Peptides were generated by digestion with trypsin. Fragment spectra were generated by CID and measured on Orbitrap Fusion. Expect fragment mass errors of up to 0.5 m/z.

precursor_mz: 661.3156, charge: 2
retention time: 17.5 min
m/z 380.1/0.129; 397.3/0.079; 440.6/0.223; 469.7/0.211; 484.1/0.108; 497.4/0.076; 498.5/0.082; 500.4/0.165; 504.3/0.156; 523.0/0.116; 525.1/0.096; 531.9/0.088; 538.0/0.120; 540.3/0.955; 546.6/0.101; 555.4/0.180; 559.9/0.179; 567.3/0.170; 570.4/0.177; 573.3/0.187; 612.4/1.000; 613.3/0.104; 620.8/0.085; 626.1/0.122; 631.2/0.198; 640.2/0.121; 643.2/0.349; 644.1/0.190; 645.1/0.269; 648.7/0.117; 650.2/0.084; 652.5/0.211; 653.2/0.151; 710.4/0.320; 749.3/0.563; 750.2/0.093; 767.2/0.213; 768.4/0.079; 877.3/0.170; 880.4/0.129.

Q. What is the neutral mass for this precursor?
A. 1320.617 Da. Working: subtract the proton mass 1.00728 from the m/z, then multiply by 2.

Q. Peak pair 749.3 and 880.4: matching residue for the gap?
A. Measured gap 131.1 versus residue mass 131.0: a match to methionine (M).

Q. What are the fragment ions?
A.
- y10++, 540.3
- y5+ or b5-H2O+, 555.4
- b5+, 573.3
- y6+, 612.4
- y6+ isotope, 613.3
- precursor-H2O++, 652.5
- b6+, 710.4
- y7+, 749.3
- y7+ isotope, 750.2
- b7+, 767.2
- b7+ isotope, 768.4
- y8+, 880.4

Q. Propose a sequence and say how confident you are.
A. LEAQMHGGGHER
P(correct): 99%

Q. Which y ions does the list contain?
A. y6, y7, y8 and y10.

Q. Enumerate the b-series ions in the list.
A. b5, b6 and b7.